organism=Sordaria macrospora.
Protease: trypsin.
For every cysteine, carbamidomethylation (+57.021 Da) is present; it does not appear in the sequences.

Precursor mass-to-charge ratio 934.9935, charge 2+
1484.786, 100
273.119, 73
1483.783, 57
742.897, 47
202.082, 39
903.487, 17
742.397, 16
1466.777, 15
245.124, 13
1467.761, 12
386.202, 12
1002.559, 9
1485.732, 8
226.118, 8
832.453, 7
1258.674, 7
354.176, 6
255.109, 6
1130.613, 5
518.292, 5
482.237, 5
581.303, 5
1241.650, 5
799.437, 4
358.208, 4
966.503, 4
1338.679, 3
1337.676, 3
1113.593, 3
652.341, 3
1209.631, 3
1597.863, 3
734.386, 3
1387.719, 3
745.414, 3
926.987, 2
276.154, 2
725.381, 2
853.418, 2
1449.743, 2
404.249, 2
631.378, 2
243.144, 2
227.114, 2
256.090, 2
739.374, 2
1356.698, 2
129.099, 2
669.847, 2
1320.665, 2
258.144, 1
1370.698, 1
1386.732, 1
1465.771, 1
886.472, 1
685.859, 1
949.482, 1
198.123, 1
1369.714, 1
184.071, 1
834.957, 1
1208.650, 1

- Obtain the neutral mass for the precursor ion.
  M = (m/z − 1.00728) × 2 = 1867.972 Da.

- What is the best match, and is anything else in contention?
  NSAIPQQQVASNINKEK
Confidence: 0.99
Alternative assignments: none

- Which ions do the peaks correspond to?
  184.071 [b2-H2O+] | 198.123 [internal-PQ-CO] | 202.082 [b2+] | 226.118 [internal-PQ] | 243.144 [internal-NK] | 245.124 [a3+] | 255.109 [b3-H2O+] | 256.090 [b3-NH3+] | 258.144 [y2-H2O+] | 273.119 [b3+] | 276.154 [y2+] | 354.176 [internal-PQQ] | 358.208 [a4+] | 386.202 [b4+] | 404.249 [y3+] | 482.237 [internal-PQQQ] | 518.292 [y4+] | 581.303 [internal-PQQQV] | 631.378 [y5+] | 652.341 [internal-PQQQVA] | 739.374 [b7+] | 742.397 [y13++] | 745.414 [y6+] | 832.453 [y7+] | 853.418 [b16-NH3++] | 886.472 [y8-NH3+] | 903.487 [y8+] | 949.482 [b9-NH3+] | 966.503 [b9+] | 1002.559 [y9+] | 1113.593 [y10-NH3+] | 1130.613 [y10+] | 1241.650 [y11-NH3+] | 1258.674 [y11+] | 1369.714 [y12-NH3+] | 1386.732 [y12+] | 1465.771 [y13-H2O+] | 1483.783 [y13+] | 1484.786 [y13+ M+1]

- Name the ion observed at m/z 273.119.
  m/z: 273.119 | Ion: b3+ | Description: the first 3 residues (NSA), charge 1+

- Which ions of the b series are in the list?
  b2, b3, b4, b7 and b9.

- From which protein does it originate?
  Uncharacterized protein (SMACR_01567, A0A8S9A1I9), residues 334 to 350.

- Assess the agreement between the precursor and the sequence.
  Theoretical m/z = 934.9949, thus error = -1.5 ppm.